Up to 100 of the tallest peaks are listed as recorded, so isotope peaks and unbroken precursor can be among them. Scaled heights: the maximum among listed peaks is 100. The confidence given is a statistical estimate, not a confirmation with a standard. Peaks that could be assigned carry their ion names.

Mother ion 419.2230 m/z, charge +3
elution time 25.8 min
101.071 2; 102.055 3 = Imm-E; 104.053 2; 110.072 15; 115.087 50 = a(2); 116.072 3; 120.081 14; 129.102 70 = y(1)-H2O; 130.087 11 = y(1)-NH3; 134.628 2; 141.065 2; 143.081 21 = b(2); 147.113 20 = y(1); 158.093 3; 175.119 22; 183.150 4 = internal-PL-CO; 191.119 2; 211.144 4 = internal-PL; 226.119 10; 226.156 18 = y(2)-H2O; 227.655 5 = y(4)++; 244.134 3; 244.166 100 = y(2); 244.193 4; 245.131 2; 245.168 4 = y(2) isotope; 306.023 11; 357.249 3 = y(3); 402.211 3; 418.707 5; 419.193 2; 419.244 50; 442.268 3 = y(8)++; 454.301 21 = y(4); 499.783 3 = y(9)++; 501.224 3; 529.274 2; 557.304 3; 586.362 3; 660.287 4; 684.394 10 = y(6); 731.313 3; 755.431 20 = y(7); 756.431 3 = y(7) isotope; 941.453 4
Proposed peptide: AADDKATEPLPK
Match confidence: very high, 99%
Elemental formula: C54H90N14O20 | Bond coverage: 9 of 11 | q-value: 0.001 | From protein: Glycine amidinotransferase, mitochondrial (GATM, P50440) | Position in protein: 51-62 | Protein's organism: Homo sapiens | Cleavage: one end was not made by the enzyme

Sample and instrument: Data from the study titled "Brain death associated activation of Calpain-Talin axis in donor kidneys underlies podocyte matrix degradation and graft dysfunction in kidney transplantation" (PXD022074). Species of origin: Homo sapiens. Recorded for this sample: run type: fraction series; material: kidney cortex biopsy, pooled; fraction: gel slice 15. The peptides come from proteins digested with trypsin. Measurements were performed with Q Exactive HF as the instrument.